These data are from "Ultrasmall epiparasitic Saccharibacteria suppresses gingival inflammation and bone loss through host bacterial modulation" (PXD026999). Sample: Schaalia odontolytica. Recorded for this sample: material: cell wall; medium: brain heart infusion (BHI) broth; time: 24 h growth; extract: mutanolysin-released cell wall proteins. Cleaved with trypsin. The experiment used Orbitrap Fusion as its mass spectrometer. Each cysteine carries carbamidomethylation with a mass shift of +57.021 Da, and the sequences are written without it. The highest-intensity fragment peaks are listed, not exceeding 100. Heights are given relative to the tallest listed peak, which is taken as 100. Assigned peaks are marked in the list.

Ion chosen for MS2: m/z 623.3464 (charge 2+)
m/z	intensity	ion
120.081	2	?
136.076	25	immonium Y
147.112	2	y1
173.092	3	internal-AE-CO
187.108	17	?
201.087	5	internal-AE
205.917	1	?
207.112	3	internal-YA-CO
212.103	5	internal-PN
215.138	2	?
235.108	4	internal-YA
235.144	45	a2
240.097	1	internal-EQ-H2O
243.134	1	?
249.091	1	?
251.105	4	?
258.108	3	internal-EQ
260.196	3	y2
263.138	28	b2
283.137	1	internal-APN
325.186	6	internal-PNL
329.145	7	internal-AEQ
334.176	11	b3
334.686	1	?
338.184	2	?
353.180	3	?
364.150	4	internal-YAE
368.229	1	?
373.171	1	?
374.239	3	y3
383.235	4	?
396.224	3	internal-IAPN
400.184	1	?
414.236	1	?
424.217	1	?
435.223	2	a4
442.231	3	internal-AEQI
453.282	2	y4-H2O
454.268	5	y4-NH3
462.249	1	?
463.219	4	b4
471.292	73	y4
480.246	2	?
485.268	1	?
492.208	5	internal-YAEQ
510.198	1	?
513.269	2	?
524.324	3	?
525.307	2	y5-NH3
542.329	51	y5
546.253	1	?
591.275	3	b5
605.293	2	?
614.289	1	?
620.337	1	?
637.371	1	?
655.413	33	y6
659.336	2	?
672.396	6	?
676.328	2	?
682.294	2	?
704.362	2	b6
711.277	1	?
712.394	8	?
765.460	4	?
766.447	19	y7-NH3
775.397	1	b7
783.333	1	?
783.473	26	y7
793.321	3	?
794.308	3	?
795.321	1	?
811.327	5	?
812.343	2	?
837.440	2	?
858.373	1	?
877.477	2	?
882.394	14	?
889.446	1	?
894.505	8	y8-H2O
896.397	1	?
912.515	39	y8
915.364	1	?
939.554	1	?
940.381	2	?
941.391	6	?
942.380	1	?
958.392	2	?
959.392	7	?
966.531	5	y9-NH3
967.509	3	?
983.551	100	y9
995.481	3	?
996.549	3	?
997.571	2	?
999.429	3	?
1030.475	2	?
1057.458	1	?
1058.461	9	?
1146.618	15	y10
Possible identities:
  VYAEQIAPNLK - 99%
PTMs: none
Precursor mass error: +1.4 ppm
Bond coverage: 10 of 10
Taxon: Schaalia odontolytica
Observed mass: 1244.678 Da
Residues the ladder does not order: none